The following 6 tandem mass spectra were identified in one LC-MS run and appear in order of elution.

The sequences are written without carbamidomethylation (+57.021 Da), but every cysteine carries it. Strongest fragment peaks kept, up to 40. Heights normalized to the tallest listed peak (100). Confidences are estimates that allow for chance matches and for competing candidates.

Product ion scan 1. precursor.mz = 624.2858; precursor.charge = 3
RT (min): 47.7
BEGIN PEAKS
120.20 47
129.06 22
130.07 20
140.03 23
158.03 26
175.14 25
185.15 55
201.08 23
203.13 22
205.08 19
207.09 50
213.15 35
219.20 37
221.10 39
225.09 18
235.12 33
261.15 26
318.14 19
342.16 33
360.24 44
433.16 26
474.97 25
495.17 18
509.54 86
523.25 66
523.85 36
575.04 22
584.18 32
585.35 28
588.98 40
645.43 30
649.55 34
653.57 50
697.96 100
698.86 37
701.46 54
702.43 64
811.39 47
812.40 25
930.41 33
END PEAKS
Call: ETFVPPTNHTYPHMEA, probability 90%
Matched peaks:
BEGIN PEAKS
120.20 47 (immonium F)
129.06 22 (?)
130.07 20 (?)
140.03 23 (?)
158.03 26 (?)
175.14 25 (?)
185.15 55 (?)
201.08 23 (y2-H2O)
203.13 22 (a2)
205.08 19 (?)
207.09 50 (?)
213.15 35 (?)
219.20 37 (y2)
221.10 39 (?)
225.09 18 (?)
235.12 33 (?)
261.15 26 (?)
318.14 19 (?)
342.16 33 (?)
360.24 44 (?)
433.16 26 (y11 3+)
474.97 25 (?)
495.17 18 (?)
509.54 86 (?)
523.25 66 (?)
523.85 36 (?)
575.04 22 (?)
584.18 32 (y5)
585.35 28 (?)
588.98 40 (?)
645.43 30 (?)
649.55 34 (y11 2+)
653.57 50 (?)
697.96 100 (y12 2+)
698.86 37 (?)
701.46 54 (?)
702.43 64 (?)
811.39 47 (?)
812.40 25 (?)
930.41 33 (?)
END PEAKS

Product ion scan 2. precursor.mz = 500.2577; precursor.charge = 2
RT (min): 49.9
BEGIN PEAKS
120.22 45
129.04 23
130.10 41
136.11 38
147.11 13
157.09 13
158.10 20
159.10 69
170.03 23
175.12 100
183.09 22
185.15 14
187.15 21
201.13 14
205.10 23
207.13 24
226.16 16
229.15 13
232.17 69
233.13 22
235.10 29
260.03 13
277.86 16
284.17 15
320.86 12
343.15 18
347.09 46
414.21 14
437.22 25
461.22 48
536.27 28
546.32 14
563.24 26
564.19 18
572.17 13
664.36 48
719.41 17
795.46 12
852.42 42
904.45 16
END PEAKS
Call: FGMQVVYR, probability 99%
Matched peaks:
BEGIN PEAKS
120.22 45 (?)
129.04 23 (?)
130.10 41 (?)
136.11 38 (immonium Y)
147.11 13 (?)
157.09 13 (y1-H2O)
158.10 20 (y1-NH3)
159.10 69 (?)
170.03 23 (?)
175.12 100 (y1)
183.09 22 (?)
185.15 14 (?)
187.15 21 (b2-H2O)
201.13 14 (?)
205.10 23 (b2)
207.13 24 (?)
226.16 16 (?)
229.15 13 (?)
232.17 69 (?)
233.13 22 (?)
235.10 29 (?)
260.03 13 (?)
277.86 16 (?)
284.17 15 (?)
320.86 12 (?)
343.15 18 (?)
347.09 46 (?)
414.21 14 (?)
437.22 25 (y3)
461.22 48 (?)
536.27 28 (y4)
546.32 14 (b5-NH3)
563.24 26 (b5)
564.19 18 (?)
572.17 13 (?)
664.36 48 (y5)
719.41 17 (?)
795.46 12 (y6)
852.42 42 (y7)
904.45 16 (?)
END PEAKS

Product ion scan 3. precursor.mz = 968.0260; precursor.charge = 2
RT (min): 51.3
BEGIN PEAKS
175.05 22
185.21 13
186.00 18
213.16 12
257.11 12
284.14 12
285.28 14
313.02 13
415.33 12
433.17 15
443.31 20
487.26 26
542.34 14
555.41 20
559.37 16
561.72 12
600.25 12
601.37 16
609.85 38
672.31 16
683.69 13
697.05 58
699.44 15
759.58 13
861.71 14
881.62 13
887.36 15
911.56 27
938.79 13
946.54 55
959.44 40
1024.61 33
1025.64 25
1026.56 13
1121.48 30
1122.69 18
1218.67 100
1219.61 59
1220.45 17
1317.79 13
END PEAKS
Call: GQATFIVPPGTHGLVQGQK, probability 90%
Matched peaks:
BEGIN PEAKS
175.05 22 (?)
185.21 13 (?)
186.00 18 (b2)
213.16 12 (?)
257.11 12 (b3)
284.14 12 (?)
285.28 14 (?)
313.02 13 (?)
415.33 12 (?)
433.17 15 (?)
443.31 20 (y4-NH3)
487.26 26 (b5-H2O)
542.34 14 (y5-NH3)
555.41 20 (?)
559.37 16 (y5)
561.72 12 (?)
600.25 12 (b6-H2O)
601.37 16 (b6-NH3)
609.85 38 (y12 2+)
672.31 16 (y6)
683.69 13 (?)
697.05 58 (?)
699.44 15 (b7-H2O)
759.58 13 (?)
861.71 14 (?)
881.62 13 (?)
887.36 15 (?)
911.56 27 (b9)
938.79 13 (?)
946.54 55 (?)
959.44 40 (prec-H2O 2+)
1024.61 33 (y10)
1025.64 25 (y10 M+1)
1026.56 13 (?)
1121.48 30 (y11)
1122.69 18 (?)
1218.67 100 (y12)
1219.61 59 (y12 M+1)
1220.45 17 (?)
1317.79 13 (y13)
END PEAKS

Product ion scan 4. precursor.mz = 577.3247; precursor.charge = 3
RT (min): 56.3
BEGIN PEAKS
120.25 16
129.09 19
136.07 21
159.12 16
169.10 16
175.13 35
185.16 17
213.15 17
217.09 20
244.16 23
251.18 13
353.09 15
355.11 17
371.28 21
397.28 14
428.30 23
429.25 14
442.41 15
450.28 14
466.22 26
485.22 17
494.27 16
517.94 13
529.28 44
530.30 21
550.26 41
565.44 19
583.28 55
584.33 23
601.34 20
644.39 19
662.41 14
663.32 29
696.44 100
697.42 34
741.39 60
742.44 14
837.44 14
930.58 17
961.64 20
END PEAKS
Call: RPLTDLPPVPDTPGVR, probability 99%
Matched peaks:
BEGIN PEAKS
120.25 16 (?)
129.09 19 (a1)
136.07 21 (?)
159.12 16 (?)
169.10 16 (?)
175.13 35 (y1)
185.16 17 (?)
213.15 17 (?)
217.09 20 (?)
244.16 23 (?)
251.18 13 (?)
353.09 15 (?)
355.11 17 (?)
371.28 21 (y7 2+)
397.28 14 (b7 2+)
428.30 23 (y4)
429.25 14 (?)
442.41 15 (?)
450.28 14 (b4-H2O)
466.22 26 (?)
485.22 17 (?)
494.27 16 (?)
517.94 13 (y10 2+)
529.28 44 (y5)
530.30 21 (?)
550.26 41 (?)
565.44 19 (y11-H2O 2+ or b5-H2O)
583.28 55 (b5)
584.33 23 (b5 M+1)
601.34 20 (b11 2+)
644.39 19 (y6)
662.41 14 (?)
663.32 29 (?)
696.44 100 (b6)
697.42 34 (b6 M+1)
741.39 60 (y7)
742.44 14 (y7 M+1)
837.44 14 (?)
930.58 17 (?)
961.64 20 (?)
END PEAKS

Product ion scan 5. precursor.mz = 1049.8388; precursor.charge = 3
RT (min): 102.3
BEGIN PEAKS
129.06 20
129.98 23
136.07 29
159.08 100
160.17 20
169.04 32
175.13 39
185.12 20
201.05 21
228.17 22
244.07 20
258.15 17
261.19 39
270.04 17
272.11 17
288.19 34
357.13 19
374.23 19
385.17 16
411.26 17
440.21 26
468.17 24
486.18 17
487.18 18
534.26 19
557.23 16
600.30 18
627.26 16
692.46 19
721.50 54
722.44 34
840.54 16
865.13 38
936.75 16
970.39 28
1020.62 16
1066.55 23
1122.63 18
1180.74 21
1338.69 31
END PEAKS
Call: PGDTDAATQLPAIEGWWSADESGAPHLIGGK, probability 90%
Matched peaks:
BEGIN PEAKS
129.06 20 (y1-H2O)
129.98 23 (?)
136.07 29 (?)
159.08 100 (immonium W)
160.17 20 (?)
169.04 32 (?)
175.13 39 (?)
185.12 20 (?)
201.05 21 (?)
228.17 22 (?)
244.07 20 (?)
258.15 17 (?)
261.19 39 (y3)
270.04 17 (b3)
272.11 17 (?)
288.19 34 (?)
357.13 19 (?)
374.23 19 (y4)
385.17 16 (?)
411.26 17 (?)
440.21 26 (?)
468.17 24 (b5-H2O)
486.18 17 (b5)
487.18 18 (?)
534.26 19 (b11 2+)
557.23 16 (b6)
600.30 18 (a7)
627.26 16 (?)
692.46 19 (?)
721.50 54 (y7)
722.44 34 (?)
840.54 16 (?)
865.13 38 (?)
936.75 16 (y10)
970.39 28 (b10)
1020.62 16 (?)
1066.55 23 (?)
1122.63 18 (?)
1180.74 21 (y12)
1338.69 31 (y14)
END PEAKS

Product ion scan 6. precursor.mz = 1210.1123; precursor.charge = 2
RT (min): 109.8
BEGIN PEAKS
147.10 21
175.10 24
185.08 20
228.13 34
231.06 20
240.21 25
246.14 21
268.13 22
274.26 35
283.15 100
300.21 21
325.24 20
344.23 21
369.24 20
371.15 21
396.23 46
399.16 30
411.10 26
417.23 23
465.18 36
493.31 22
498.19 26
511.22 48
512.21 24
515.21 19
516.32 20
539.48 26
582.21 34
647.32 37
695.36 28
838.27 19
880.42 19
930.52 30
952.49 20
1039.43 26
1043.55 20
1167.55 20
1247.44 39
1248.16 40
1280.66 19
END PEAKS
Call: VSVTEIDPINALQALM[Oxidation]DGFDVR, probability 90%
Matched peaks:
BEGIN PEAKS
147.10 21 (?)
175.10 24 (y1)
185.08 20 (?)
228.13 34 (?)
231.06 20 (?)
240.21 25 (?)
246.14 21 (?)
268.13 22 (b3-H2O)
274.26 35 (y2)
283.15 100 (?)
300.21 21 (?)
325.24 20 (?)
344.23 21 (?)
369.24 20 (b4-H2O)
371.15 21 (y3-H2O)
396.23 46 (?)
399.16 30 (?)
411.10 26 (?)
417.23 23 (?)
465.18 36 (?)
493.31 22 (?)
498.19 26 (b5-H2O)
511.22 48 (?)
512.21 24 (?)
515.21 19 (?)
516.32 20 (b5)
539.48 26 (?)
582.21 34 (?)
647.32 37 (?)
695.36 28 (?)
838.27 19 (y7-NH3 or y15 2+)
880.42 19 (?)
930.52 30 (?)
952.49 20 (y17 2+)
1039.43 26 (y9)
1043.55 20 (?)
1167.55 20 (y10)
1247.44 39 (?)
1248.16 40 (?)
1280.66 19 (y11)
END PEAKS

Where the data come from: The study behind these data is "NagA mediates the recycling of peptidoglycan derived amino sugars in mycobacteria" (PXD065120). Organism(s): Mycolicibacterium smegmatis. Cells grown in 7H9 to OD600 0.8, lysed by lysozyme, bead-beating and sonication; proteins run briefly on SDS-PAGE, in-gel trypsin digestion; nanoLC on Orbitrap Fusion, HCD, label-free. Recorded for this sample: material: whole cells; medium: Middlebrook 7H9; time: mid-exponential phase (OD600 0.8); genotype: nagA deletion mutant. Peptides were produced with trypsin as the protease. Source instrument: Orbitrap Fusion. Fragments were measured at unit resolution, so match them within 0.5 m/z.